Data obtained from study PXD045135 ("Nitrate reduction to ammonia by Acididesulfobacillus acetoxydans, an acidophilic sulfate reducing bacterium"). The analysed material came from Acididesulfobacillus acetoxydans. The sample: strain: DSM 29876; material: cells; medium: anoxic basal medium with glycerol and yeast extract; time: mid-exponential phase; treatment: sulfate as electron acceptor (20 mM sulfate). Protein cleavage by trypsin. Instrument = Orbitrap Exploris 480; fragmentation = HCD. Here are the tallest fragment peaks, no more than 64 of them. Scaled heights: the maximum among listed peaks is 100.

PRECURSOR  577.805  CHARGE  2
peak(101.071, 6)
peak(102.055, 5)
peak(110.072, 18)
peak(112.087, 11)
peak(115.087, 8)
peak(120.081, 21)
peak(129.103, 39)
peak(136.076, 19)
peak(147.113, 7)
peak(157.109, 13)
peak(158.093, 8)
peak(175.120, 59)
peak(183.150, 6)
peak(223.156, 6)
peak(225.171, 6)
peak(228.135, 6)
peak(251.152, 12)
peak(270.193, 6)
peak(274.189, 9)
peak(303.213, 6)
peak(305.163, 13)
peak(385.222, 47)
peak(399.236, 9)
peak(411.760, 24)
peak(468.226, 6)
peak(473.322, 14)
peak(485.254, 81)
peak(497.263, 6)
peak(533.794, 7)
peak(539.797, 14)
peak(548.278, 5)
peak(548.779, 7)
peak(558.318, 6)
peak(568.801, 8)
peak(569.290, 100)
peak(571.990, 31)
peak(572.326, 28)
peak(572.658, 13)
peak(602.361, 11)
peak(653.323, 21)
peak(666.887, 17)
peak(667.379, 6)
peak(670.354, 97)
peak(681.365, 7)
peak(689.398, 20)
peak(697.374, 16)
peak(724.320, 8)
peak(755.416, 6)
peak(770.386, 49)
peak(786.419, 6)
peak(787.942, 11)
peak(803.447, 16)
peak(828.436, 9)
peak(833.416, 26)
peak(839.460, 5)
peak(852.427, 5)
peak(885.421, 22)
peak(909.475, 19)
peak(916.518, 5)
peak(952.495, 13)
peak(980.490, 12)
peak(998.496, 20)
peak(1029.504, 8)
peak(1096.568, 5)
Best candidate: RIDGLDYFR (high)
Modifications: none
Intensity explained: 58%
Bond coverage: 6 of 8
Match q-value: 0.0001
Species: Acididesulfobacillus acetoxydans
Measured neutral mass: 1153.595 Da
Order taken from the database: G4-D6
Matched peaks: y1 at 175.120, y3 at 485.254, y6 at 770.386, y7 at 885.421, y8 at 998.496, b2 at 270.193, b3 at 385.222, b6 at 670.354, b7 at 833.416, b8 at 980.490, y1-H2O at 157.109, y1-NH3 at 158.093, y2-NH3 at 305.163, y3-NH3 at 468.226, b6-NH3 at 653.323, a8 at 952.495, p-H2O^2 at 568.801, p-NH3^2 at 569.290, imm R-NH3 at 112.087, imm F at 120.081, imm Y at 136.076
Another precursor seems to contribute: HLTDEGAKLIVTDINSEAVKR/4 at m/z 578.07, with b2 at 251.152, y2 at 303.213, y4 at 473.322, y5 at 602.361, y6 at 689.398, b8 at 852.427, y8 at 916.518